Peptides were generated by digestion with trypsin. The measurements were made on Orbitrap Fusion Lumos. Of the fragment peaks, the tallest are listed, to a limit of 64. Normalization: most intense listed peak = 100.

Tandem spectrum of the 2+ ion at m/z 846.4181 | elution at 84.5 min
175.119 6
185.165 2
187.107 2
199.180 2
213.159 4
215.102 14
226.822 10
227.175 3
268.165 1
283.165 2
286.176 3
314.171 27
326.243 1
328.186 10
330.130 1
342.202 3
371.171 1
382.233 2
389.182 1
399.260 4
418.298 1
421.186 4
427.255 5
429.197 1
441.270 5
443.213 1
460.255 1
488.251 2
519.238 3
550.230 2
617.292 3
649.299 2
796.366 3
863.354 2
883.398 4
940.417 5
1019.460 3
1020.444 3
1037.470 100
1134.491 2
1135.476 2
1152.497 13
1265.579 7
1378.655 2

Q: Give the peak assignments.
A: 175.119 [y1]; 421.186 [y3]; 550.230 [y4]; 649.299 [y5]; 796.366 [y6]; 883.398 [y7]; 940.417 [y8]; 1037.470 [y9]; 519.238 [y9 2+]; 1152.497 [y10]; 1265.579 [y11]; 1378.655 [y12]; 215.102 [b2]; 314.171 [b3]; 427.255 [b4]; 1019.460 [y9-H2O]; 1020.444 [y9-NH3]; 1134.491 [y10-H2O]; 1135.476 [y10-NH3]; 187.107 [a2]; 286.176 [a3]; 399.260 [a4]; 185.165 [int VL-CO]; 199.180 [int LL-CO]; 213.159 [int VL]; 227.175 [int LL]; 326.243 [int VLL]; 328.186 [int DVL]; 342.202 [int LLD]; 389.182 [int PGSF]; 441.270 [int DVLL]; 488.251 [int PGSFV]; 617.292 [int PGSFVE]

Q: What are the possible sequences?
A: {"VDVLLDPGSFVEMDR": "99%"}

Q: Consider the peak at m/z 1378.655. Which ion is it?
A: The peak at m/z 1378.655 is the ion y12, which here means the last 12 residues (LLDPGSFVEMDR), charge 1+.

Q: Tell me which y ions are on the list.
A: y1, y3, y4, y5, y6, y7, y8, y9, y10, y11 and y12.

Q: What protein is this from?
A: Propionyl-CoA carboxylase beta chain (pccB, Q6MGR4), residues 47 to 61.